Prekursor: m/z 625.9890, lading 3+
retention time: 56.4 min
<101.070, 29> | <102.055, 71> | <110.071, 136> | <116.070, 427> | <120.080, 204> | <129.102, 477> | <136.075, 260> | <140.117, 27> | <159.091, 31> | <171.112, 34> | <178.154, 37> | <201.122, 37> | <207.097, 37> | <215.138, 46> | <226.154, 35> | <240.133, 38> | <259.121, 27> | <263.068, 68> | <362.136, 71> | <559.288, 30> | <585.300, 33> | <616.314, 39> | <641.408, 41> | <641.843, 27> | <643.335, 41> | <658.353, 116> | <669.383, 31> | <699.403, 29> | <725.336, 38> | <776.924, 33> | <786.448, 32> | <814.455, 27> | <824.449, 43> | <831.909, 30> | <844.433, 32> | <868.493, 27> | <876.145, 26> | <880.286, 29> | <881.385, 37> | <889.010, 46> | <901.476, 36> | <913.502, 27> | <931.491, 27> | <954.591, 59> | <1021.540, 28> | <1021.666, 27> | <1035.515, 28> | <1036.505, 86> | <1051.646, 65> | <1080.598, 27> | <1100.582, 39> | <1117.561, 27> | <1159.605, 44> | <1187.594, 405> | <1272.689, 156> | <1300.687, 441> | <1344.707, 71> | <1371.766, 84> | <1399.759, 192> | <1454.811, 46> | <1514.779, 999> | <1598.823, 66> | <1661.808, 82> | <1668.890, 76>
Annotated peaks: y1 116.070, imm F 120.080, y2 215.138, internal PK 226.154, internal DM[Oxidation] 263.068, internal VDM[Oxidation] 362.136, b12-H2O^2+ 585.300, b13-H2O^2+ 641.843, b6 658.353, b7 786.448, a12 1159.605, b12 1187.594, a13 1272.689, b13 1300.687, a14 1371.766, b14 1399.759, b15 1514.779, b16 1661.808
ID: DGPKFLKSGDAAIVDM[Oxidation]VP
Certainty: 0.90
Other contenders: none
Error: +0.2 ppm
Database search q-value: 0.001

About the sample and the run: The sample under study is from Bos taurus. Immunopeptidomics of Theileria parva-infected bovine lymphocyte cell lines with defined BoLA genotypes, to identify parasite peptides presented by BoLA-I and BoLA-DR as candidate T-cell antigens. These runs hold BoLA-DR (ILA-21) eluted peptides from individual cell lines, split into pooled odd and even HPLC fractions. Keep in mind that nobody digested this sample with a protease before measuring it.